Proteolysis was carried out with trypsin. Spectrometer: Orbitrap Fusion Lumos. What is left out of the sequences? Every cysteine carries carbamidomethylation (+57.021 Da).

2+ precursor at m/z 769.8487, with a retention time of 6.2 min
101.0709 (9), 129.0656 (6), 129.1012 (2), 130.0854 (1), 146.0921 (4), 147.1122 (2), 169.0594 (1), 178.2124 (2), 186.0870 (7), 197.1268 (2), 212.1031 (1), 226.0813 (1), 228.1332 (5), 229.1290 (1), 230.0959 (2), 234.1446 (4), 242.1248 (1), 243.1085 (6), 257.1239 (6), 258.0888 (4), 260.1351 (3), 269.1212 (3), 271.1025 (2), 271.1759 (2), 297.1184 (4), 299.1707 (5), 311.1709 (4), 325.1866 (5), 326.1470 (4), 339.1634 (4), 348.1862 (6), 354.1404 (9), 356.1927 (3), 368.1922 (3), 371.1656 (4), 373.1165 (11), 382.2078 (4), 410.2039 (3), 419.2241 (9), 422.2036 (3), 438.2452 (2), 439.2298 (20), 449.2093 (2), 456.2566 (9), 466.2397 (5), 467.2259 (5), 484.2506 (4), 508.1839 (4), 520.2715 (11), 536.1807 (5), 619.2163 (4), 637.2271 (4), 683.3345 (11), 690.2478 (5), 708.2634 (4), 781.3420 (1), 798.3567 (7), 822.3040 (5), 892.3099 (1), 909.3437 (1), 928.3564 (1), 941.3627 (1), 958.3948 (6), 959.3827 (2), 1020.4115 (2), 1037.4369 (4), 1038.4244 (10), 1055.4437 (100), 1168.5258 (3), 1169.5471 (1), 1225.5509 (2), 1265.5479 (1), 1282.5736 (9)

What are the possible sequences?
AGQGGLPCDYTANSK
Assignment confidence: secure

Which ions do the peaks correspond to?
101.07 [a2], 129.07 [b2], 129.10 [y1-H2O], 130.09 [y1-NH3], 147.11 [y1], 186.09 [int GQ], 228.13 [int GGL], 229.13 [a3], 230.10 [int PC-CO], 234.14 [y2], 243.11 [int GQG], 257.12 [b3], 258.09 [int PC], 297.12 [b4-NH3], 325.19 [int GGLP], 348.19 [y3], 354.14 [b5-NH3], 356.19 [int QGGL], 371.17 [b5], 373.12 [int PCD], 419.22 [y4], 456.26 [a6], 466.24 [b6-H2O], 467.23 [b6-NH3], 484.25 [b6], 520.27 [y5], 536.18 [int PCDY], 637.23 [int PCDYT], 683.33 [y6], 708.26 [int PCDYTA], 781.34 [y7-NH3], 798.36 [y7], 941.36 [y8-NH3], 958.39 [y8], 1037.44 [y9-H2O], 1038.42 [y9-NH3], 1055.44 [y9], 1168.53 [y10], 1225.55 [y11], 1265.55 [y12-NH3], 1282.57 [y12]

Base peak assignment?
For m/z 1055.4437, the assignment is y9: the last 9 residues (PCDYTANSK), charge 1+.

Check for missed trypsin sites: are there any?
No missed cleavages.

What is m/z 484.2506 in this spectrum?
Peak at m/z 484.2506, assigned b6: the first 6 residues (AGQGGL), charge 1+.